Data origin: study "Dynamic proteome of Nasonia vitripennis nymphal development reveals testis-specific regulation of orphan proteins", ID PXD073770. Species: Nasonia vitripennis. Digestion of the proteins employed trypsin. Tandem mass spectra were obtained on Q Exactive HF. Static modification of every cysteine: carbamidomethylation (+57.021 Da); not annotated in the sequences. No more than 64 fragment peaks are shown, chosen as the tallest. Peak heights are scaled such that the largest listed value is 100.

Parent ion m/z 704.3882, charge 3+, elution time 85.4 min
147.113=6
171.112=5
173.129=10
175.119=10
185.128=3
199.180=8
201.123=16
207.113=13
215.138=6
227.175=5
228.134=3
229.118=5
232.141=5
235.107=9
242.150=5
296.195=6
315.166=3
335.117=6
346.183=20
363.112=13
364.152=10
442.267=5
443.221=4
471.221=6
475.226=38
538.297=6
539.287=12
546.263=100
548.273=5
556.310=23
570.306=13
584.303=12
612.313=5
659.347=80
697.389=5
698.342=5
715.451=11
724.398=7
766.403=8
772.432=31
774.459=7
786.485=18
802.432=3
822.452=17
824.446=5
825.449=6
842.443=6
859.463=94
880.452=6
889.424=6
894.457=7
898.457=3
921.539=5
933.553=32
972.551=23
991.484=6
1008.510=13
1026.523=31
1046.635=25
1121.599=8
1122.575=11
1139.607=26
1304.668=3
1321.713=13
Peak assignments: 175.119 is y1 +R, 232.141 is y2 +G, 346.183 is y3 +N, 475.226 is y4 +E, 546.263 is y5 +A, 659.347 is y6 +L, 772.432 is y7 +L, 859.463 is y8 +S, 972.551 is y9 +L, 171.112 is b2 +IG, 242.150 is b3 +A, 442.267 is b5 +SL, 556.310 is b6 +N, 724.398 is b8 +PA, 825.449 is b9 +T, 1026.523 is b11 +SN, 1139.607 is b12 +L, 842.443 is y8-NH3, 538.297 is b6-H2O, 539.287 is b6-NH3, 1008.510 is b11-H2O, 1121.599 is b12-H2O, 1122.575 is b12-NH3, 1321.713 is b14-H2O, 173.129 is int. SL-CO, 185.128 is int. LA, 199.180 is int. LL-CO, 201.123 is int. SL, 227.175 is int. LL, 228.134 is int. LN, 315.166 is int. SLN, 471.221 is int. PATSN, 584.303 is int. PATSNL
Leading candidate: IGASLNPATSNLLSLLAENGR (99%)
PTMs: none
Elemental formula: C90H155N27O31
Calculated mass: 2110.1382 Da
Precursor mass error: +2.1 ppm
Share of listed intensity explained: 70%
Backbone bonds with an ion: 16 of 20
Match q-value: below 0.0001
From protein: Oligomycin sensitivity conferral protein (100117146, A0A7M6UP33)
Protein positions: 91-111
Organism: Nasonia vitripennis
Precursor neutral mass: 2110.143 Da
Residues the ladder does not order: I1-G2, S4-L5, P7-A8, S10-N11